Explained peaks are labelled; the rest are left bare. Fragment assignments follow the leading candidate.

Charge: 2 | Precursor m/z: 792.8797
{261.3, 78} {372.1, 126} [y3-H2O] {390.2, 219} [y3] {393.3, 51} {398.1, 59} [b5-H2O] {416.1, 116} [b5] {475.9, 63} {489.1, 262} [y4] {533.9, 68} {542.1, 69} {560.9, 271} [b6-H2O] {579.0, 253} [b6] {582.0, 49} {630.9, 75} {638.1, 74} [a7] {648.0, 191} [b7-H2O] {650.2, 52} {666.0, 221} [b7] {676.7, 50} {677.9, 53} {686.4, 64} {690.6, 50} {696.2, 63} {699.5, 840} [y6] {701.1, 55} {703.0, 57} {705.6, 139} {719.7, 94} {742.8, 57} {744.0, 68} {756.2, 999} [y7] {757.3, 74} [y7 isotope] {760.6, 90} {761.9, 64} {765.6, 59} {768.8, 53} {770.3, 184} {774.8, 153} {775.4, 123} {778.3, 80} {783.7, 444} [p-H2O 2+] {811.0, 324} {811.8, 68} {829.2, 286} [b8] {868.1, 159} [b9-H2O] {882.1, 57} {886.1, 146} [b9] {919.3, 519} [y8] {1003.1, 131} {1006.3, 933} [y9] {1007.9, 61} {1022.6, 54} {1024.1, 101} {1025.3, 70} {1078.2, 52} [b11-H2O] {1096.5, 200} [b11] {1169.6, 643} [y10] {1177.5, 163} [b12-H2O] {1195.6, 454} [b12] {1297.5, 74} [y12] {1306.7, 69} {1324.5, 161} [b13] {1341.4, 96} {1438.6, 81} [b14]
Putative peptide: GETGAYSYGPIVENK (99%)
Elemental formula: C70H105N17O25
Intensity explained: 72%
Backbone bonds with an ion: 10 of 14
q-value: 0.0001
Neutral mass: 1583.745 Da

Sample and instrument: Digestion was done with trypsin. Spectra from Orbitrap Fusion Lumos, fragmentation method CID. Fragment tolerance: 0.5 m/z.